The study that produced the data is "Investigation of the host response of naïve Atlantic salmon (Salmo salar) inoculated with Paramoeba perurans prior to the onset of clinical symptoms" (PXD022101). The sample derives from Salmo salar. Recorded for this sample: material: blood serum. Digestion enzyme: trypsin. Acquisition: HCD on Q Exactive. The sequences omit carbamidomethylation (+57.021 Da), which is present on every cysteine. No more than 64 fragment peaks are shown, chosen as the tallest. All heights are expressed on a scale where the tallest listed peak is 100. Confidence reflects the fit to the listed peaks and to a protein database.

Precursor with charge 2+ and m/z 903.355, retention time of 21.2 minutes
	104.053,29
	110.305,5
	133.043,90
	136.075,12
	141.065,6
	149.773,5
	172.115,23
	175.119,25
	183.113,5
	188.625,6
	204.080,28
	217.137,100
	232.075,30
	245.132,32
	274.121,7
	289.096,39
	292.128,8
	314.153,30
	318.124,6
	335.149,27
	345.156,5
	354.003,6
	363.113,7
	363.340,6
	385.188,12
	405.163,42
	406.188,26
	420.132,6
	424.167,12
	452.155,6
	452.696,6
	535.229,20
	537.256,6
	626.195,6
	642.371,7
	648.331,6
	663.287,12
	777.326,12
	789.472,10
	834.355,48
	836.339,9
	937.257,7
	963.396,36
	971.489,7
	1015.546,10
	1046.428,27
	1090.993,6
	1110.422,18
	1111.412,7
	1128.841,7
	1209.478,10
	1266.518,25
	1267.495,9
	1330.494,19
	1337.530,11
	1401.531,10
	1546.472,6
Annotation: imm M = 104.05; imm C(cam) = 133.04; imm Y = 136.08; y1+ = 175.12; internal-CA-CO = 204.08; a2+ = 217.14; internal-CA = 232.08; b2+ = 245.13; internal-LC = 274.12; internal-CAG = 289.10; internal-AGY = 292.13; y2-NH3+ = 318.12; y2+ = 335.15; internal-LCA = 345.16; b3+ = 405.16; y3+ = 406.19; y4+ = 535.23; y5+ = 663.29; y6+ = 777.33; y7+ = 834.36; y8+ = 963.40; y9-CH4SO+ = 1046.43; y9+ = 1110.42; y11-CH4SO+ = 1266.52; y11+ = 1330.49; y12+ = 1401.53
Sequences that fit: {"MLCAGYM[+15.9949]EGNQEACR": "confident, 99%"}
Formula: C70H112N22O26S4 | Calculated monoisotopic mass: 1804.7001 Da | Share of listed intensity explained: 74% | Backbone bonds with an ion: 12 of 14 | Taxon: Salmo salar | Termini: one end was not made by the enzyme